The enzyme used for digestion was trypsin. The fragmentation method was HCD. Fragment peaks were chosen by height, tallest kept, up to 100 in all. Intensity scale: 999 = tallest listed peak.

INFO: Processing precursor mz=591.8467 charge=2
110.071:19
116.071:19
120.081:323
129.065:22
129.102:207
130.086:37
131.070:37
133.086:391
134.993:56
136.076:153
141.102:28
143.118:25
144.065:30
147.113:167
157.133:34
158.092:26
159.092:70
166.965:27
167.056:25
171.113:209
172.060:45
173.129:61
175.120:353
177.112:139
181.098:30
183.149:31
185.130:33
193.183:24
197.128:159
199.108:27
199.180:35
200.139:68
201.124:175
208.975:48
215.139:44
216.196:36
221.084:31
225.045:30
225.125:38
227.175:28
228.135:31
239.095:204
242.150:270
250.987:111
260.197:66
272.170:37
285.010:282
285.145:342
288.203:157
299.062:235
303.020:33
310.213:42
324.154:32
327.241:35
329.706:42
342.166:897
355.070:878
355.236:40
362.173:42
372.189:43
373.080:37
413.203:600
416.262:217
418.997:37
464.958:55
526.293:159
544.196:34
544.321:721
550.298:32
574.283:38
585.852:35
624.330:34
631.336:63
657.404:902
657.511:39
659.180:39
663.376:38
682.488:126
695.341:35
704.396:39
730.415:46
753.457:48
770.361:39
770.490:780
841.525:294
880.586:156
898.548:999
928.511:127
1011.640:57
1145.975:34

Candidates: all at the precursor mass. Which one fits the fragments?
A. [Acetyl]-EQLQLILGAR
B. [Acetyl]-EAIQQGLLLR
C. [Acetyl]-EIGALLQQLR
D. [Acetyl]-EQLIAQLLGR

Candidate C: [Acetyl]-EIGALLQQLR. Ion matches (b and y): 6 for A, 4 for B, 14 for C and 7 for D.

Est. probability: 0.99
Labelled peaks:
mz,ion
129.065,internal GA
143.118,internal IG-CO
144.065,a1
157.133,internal AL-CO
158.092,y1-NH3
171.113,internal IG
172.060,b1
175.120,y1
185.130,internal AL
199.180,internal LL-CO
227.175,internal LL
242.150,internal LQ
285.145,b2
288.203,y2
324.154,b3-H2O
342.166,b3
355.236,internal LLQ
413.203,b4
416.262,y3
526.293,b5
544.321,y4
657.404,y5
753.457,y6-NH3
770.490,y6
841.525,y7
898.548,y8
1011.640,y9